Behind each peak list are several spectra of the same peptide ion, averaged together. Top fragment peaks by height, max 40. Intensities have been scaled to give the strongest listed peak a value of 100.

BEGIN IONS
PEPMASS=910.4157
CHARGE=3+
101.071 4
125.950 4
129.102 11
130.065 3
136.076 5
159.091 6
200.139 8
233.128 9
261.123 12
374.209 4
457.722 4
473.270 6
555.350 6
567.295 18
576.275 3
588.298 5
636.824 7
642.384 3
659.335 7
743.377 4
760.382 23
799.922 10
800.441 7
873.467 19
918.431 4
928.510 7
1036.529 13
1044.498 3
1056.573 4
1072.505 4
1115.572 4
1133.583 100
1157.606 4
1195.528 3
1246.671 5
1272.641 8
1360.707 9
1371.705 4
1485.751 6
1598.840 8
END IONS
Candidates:
  SAPSSHYTLQLSSSSN[Deamidated]YDNLN[Deamidated]GWAK | toss-up
Identified fragments: 129.10 -> y1-H2O, 200.14 -> y2-H2O, 1272.64 -> b12, 636.82 -> b12(2+), 159.09 -> imm W, 136.08 -> imm Y, 918.43 -> y8, 101.07 -> imm Q, 1072.51 -> b10, 1044.50 -> a10, 576.28 -> y5

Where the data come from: The sample under study is from Escherichia coli. For these spectra the fragmentation method was HCD.